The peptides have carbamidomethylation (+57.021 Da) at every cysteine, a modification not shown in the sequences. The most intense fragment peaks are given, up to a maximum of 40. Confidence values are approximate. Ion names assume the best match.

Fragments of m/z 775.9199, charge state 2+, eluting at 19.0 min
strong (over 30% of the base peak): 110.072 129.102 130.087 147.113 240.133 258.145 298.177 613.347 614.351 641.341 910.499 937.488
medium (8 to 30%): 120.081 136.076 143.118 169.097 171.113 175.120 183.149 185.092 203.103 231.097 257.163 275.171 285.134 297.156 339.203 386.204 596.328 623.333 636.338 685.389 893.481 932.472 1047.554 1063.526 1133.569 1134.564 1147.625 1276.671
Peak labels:
  110.072 Imm-H
  120.081 Imm-F
  129.102 y1-H2O
  130.087 y1-NH3
  143.118 a2
  147.113 y1
  169.097 int(AP)
  171.113 b2
  240.133 b3-H2O
  257.163 y2-H2O
  258.145 b3
  275.171 y2
  285.134 int(FH)
  297.156 int(PQA)
  339.203 b4-H2O
  386.204 y3-H2O
  613.347 a6
  614.351 y5
  623.333 b6-H2O
  636.338 int(PQAPIE)
  641.341 b6
  685.389 y6
  893.481 y8-NH3
  910.499 y8
  937.488 b9
  1047.554 y9
  1147.625 b11
  1276.671 b12
Assignment: GLSVFHPQAPIEQK
Confidence in the match: 99%
Modifications: none
Formula: C71H111N19O20
Monoisotopic mass: 1549.8253 Da
Bond coverage: 9 of 13
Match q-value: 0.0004
Measured neutral mass: 1549.825 Da

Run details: Digest: trypsin. Data acquired on Q Exactive.